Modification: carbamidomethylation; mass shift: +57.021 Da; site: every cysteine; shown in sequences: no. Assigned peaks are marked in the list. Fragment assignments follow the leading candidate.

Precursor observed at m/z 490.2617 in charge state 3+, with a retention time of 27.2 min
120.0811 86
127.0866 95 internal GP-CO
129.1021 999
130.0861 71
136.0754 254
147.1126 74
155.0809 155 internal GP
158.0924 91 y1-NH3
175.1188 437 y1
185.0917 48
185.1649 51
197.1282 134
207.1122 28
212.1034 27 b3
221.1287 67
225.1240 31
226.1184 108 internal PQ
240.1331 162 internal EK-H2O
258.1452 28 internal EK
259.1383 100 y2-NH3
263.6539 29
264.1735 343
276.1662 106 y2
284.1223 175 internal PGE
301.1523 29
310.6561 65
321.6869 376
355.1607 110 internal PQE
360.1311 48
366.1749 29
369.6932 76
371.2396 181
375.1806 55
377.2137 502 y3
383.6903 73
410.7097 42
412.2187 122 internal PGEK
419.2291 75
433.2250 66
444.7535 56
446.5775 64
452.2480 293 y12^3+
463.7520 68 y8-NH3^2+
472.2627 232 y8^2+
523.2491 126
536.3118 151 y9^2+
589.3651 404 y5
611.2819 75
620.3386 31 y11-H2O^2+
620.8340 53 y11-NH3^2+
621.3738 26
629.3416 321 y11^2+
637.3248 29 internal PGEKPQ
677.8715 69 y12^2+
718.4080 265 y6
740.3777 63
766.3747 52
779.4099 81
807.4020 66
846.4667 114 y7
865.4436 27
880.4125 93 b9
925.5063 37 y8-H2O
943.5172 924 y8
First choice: GGPGEKPQEVLTTR
Reliability: very strong
Could also be: none in contention
Elemental formula: C62H105N19O22
Bond coverage: 10 of 13
Source protein: Nuclear pore complex protein Nup50 (Nup50l, Q3V2K7)
Protein positions: 73-86
Residues whose order the peaks leave open: G4-E5, V10-L11

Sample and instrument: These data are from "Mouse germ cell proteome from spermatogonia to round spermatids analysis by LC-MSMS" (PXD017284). organism=Mus musculus. Sample conditions: material: male germ cells; time: round spermatids; fraction: fraction 1. Digestion of the proteins employed trypsin. Instrument used: Q Exactive HF. Fragmentation used: HCD.